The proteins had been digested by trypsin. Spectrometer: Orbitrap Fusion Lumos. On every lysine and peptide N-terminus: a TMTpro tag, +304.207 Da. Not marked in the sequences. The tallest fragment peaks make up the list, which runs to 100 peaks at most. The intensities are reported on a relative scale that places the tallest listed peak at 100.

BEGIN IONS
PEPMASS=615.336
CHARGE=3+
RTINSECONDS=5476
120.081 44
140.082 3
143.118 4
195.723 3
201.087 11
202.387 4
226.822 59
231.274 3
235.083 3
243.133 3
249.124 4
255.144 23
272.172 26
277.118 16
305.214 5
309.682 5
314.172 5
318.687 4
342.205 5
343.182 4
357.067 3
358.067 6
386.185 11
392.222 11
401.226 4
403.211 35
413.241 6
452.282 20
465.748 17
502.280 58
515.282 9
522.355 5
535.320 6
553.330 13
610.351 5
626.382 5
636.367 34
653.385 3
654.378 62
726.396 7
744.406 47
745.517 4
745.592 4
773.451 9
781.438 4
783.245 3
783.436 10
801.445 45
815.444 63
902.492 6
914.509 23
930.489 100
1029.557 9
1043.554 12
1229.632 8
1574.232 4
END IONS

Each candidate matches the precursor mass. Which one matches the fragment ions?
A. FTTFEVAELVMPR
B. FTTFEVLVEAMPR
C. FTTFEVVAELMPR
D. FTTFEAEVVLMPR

A: FTTFEVAELVMPR.

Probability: 99%
Peak annotations:
120.081,immonium F
201.087,int(AE)
243.133,y4-NH3(2+)
249.124,int(TF)
255.144,y2-NH3
272.172,y2
277.118,int(FE)
305.214,intact tag
314.172,int(AEL)
342.205,int(ELV)
386.185,y3-NH3
403.211,y3
413.241,int(VAEL)
452.282,b1
502.280,y4
535.320,b2-H2O
553.330,b2
626.382,a3
636.367,b3-H2O
654.378,b3
726.396,y6-H2O
744.406,y6
773.451,a4
783.436,b4-H2O
801.445,b4
815.444,y7
902.492,a5
914.509,y8
930.489,b5
1029.557,b6
1043.554,y9
1229.632,b8